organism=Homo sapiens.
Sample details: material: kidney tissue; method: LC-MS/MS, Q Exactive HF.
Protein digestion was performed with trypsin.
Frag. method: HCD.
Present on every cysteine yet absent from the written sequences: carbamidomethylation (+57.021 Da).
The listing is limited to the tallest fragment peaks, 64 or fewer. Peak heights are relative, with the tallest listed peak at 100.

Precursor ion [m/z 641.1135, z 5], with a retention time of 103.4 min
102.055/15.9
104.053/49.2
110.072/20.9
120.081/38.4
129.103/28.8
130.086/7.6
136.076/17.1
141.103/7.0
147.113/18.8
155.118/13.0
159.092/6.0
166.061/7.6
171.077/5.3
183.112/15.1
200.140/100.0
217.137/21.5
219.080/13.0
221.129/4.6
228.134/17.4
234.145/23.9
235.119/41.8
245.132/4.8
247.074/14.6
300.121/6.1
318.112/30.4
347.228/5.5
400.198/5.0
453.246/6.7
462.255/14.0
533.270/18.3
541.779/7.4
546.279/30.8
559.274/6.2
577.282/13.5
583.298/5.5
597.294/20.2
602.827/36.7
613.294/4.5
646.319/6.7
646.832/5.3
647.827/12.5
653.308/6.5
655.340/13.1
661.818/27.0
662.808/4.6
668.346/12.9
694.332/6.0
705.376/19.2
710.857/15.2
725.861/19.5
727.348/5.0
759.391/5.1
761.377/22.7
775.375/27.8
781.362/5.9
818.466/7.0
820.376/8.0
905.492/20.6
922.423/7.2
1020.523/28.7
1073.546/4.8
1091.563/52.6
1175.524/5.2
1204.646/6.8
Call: NIPHAFITHFNQEMADMIADSLKDDLSK - 99%
Modifications: none
Precursor error: +1.3 ppm
Explained intensity: 76%
Bonds covered: 18 of 27
Protein: Lipid droplet-associated hydrolase (LDAH, Q9H6V9)
Taxon: Homo sapiens
Neutral mass: 3200.531 Da
Annotated peaks: 200.140 is a2; 1091.563 is y10; 104.053 is immonium M; 235.119 is int(PH); 120.081 is immonium F; 602.827 is y11 2+; 546.279 is y10 2+; 318.112 is int(MAD); 129.103 is y1-H2O; 1020.523 is y9; 775.375 is b13 2+; 234.145 is y2; 761.377 is y14 2+; 217.137 is int(MI-CO); 110.072 is immonium H; 905.492 is y8; 725.861 is y13 2+; 705.376 is y6; 147.113 is y1; 228.134 is b2; 102.055 is immonium E; 710.857 is b12 2+; 247.074 is int(DM); 462.255 is y4; 577.282 is y5; 219.080 is int(DM-CO); 668.346 is y12 2+; 130.086 is y1-NH3; 818.466 is y7; 1204.646 is y11; 453.246 is y8 2+; 559.274 is y5-H2O; 347.228 is y3; 646.832 is b11 2+; 245.132 is int(MI); 1073.546 is y10-H2O